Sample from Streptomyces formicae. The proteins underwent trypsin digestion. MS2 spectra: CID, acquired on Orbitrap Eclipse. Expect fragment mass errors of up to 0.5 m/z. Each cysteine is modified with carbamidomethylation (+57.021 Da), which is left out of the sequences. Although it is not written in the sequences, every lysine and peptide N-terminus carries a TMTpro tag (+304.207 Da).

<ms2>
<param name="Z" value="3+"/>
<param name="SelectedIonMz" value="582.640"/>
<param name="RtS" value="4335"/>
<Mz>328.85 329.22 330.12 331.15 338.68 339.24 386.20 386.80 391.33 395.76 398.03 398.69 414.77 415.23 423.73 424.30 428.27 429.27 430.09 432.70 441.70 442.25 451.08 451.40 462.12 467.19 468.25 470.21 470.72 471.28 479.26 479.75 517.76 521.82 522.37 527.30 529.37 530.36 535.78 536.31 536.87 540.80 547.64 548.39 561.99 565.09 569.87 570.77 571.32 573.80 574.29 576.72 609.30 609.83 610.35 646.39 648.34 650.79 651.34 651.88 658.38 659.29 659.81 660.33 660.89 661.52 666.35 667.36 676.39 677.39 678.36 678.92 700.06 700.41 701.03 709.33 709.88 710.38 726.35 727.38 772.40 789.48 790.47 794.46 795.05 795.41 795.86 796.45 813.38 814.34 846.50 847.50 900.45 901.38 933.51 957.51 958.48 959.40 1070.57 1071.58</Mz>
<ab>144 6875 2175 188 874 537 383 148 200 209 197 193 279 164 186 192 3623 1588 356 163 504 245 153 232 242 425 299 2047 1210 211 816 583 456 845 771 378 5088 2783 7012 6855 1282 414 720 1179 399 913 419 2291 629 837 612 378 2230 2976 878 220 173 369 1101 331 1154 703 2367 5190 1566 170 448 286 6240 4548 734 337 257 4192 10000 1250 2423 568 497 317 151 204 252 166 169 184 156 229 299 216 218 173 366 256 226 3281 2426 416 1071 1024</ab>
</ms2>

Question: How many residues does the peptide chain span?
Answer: Peptide length = 13 residues.

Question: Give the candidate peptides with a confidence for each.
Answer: YEESSGIFTVPGR
Probability: 99%
Alternatives: none found

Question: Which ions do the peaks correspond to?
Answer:
329.22  y3
338.68  y6++
428.27  y4
470.21  b6-H2O++
479.26  b6++
529.37  y5
535.78  b7++
609.30  b8++
658.38  y6-H2O
659.81  b9++
676.39  y6
700.41  b10-H2O++
709.33  b10++ or b3-NH3
726.35  b3
789.48  y7
813.38  b4
846.50  y8
900.45  b5
901.38  b5 isotope
933.51  y9
957.51  b6
958.48  b6 isotope
1070.57  b7

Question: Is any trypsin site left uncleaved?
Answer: Missed cleavages: none.

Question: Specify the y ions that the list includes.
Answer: y3, y4, y5, y6, y7, y8 and y9.